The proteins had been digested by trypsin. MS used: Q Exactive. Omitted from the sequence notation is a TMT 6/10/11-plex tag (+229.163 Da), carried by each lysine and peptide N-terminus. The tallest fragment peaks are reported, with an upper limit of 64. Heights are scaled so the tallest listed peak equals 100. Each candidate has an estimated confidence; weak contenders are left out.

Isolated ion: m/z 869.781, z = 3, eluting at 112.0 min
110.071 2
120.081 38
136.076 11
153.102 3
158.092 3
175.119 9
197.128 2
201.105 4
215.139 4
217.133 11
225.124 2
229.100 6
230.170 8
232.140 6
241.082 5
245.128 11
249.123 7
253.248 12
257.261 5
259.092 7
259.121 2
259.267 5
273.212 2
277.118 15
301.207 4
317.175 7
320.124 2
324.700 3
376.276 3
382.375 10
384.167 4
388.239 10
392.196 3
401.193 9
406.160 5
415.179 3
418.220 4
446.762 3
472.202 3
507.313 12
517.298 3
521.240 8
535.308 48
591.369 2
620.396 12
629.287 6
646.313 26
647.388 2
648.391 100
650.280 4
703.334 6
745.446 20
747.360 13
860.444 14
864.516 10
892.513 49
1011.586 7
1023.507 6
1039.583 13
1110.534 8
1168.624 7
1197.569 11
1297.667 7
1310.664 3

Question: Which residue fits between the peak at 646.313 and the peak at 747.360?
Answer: The observed gap, 101.047, agrees with the residue mass of threonine (T), 101.048.

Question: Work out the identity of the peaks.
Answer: immonium F 120.081, immonium Y 136.076, y1-NH3 158.092, y1 175.119, int LT-H2O 197.128, int PM-CO 201.105, int LT 215.139, int PF-CO 217.133, int PM 229.100, cleaved tag 230.170, y2 232.140, int EE-H2O 241.082, int PF 245.128, int FE-CO 249.123, int EE 259.092, a1 273.212, int FE 277.118, b1 301.207, b2 388.239, int PFF 392.196, y3-NH3 401.193, int FEE 406.160, int PMW 415.179, y3 418.220, int PMWG 472.202, a3 507.313, b3-H2O 517.298, int PFFE 521.240, b3 535.308, a4 620.396, y5-NH3 629.287, y5 646.313, b4 648.391, int PFFEE 650.280, b5 745.446, y6 747.360, y7 860.444, a6 864.516, b6 892.513, a7 1011.586, y8 1023.507, b7 1039.583, y9 1110.534, b8 1168.624, y10 1197.569, b9 1297.667, y11 1310.664

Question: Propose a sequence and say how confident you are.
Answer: ASFLPFFEELSSYLTPMWGR (confident, 99%)

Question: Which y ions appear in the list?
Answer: y1, y2, y3, y5, y6, y7, y8, y9, y10 and y11.

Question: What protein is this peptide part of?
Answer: Uncharacterized protein (KIW84_071839, A0A9D4VKG7, Pisum sativum), residues 874 to 893.

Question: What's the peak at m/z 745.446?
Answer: m/z 745.446 is labelled b5, which refers to the first 5 residues (ASFLP), charge 1+.